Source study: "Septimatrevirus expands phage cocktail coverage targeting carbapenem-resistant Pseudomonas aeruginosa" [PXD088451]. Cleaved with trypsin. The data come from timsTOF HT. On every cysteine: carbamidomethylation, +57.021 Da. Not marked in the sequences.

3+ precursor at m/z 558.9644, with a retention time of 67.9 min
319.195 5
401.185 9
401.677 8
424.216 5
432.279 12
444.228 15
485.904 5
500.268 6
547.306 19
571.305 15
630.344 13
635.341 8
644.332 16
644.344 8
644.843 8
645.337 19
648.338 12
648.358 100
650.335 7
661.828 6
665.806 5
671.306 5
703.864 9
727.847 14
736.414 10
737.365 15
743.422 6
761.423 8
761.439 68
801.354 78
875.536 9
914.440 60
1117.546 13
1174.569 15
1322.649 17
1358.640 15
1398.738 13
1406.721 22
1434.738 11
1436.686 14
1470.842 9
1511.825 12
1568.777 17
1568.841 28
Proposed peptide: GM[+15.9949]RPLN[+0.9840]DIITDLATK, fairly high
PTMs: oxidation on M2 and deamidation on N6; Molecular formula: C71H123N19O25S; Error: +3.3 ppm; Share of listed intensity explained: 51%; Source protein: Internal (Core) protein (A0A6M4B765); Protein positions: 178-192
Peak identities:
* 319.195 = y3
* 401.185 = b7++
* 432.279 = y4
* 547.306 = y5
* 571.305 = b5
* 630.344 = y6-H2O
* 648.358 = y6
* 743.422 = y7-H2O
* 761.439 = y7
* 801.354 = b7
* 914.440 = b8
* 1470.842 = y13